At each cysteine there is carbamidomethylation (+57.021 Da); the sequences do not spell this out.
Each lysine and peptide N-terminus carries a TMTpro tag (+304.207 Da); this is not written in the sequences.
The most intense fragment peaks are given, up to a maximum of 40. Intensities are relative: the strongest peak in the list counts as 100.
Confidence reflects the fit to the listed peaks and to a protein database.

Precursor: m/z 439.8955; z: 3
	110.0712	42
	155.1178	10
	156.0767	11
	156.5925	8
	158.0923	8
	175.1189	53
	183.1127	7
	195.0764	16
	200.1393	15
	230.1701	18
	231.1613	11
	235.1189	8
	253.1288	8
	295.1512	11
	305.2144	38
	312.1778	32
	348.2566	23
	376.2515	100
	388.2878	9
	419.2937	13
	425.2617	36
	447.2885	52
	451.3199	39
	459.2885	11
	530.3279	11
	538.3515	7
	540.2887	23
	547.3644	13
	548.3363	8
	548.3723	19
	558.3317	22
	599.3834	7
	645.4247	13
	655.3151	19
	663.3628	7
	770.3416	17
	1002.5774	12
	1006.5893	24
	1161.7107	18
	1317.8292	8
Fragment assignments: y1 (175.1189) | y2 (312.1778) | y2²⁺ (156.5925) | y3 (425.2617) | y4 (540.2887) | y5 (655.3151) | y6 (770.3416) | b1 (376.2515) | b2 (447.2885) | b3 (548.3363) | b4 (663.3628) | y1-NH3 (158.0923) | y2-NH3 (295.1512) | b3-H2O (530.3279) | a1 (348.2566) | a2 (419.2937) | H immonium (110.0712) | whole tag (305.2144)
Rank 1: AATDDDLHR (prob. 99%)
PTMs: only the fixed ones
Chemical formula: C48[13C]7H89N15[15N]2O20
Error: +0.1 ppm
Intensity explained: 62%
Bond coverage: 8 of 8
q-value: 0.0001
From protein: Histone deacetylase complex subunit SAP130 (Sap130, Q8BIH0)
Protein positions: 991-999
Organism: Mus musculus
Precursor neutral mass: 1316.665 Da
Order taken from the database: none

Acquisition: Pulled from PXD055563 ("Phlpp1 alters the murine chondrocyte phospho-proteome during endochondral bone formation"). The sample analysed here came from Mus musculus. Experimental condition: material: chondrocytes; extract: total protein (unenriched); fraction: 08. Protease: trypsin. For these measurements the instrument was Orbitrap Fusion Lumos.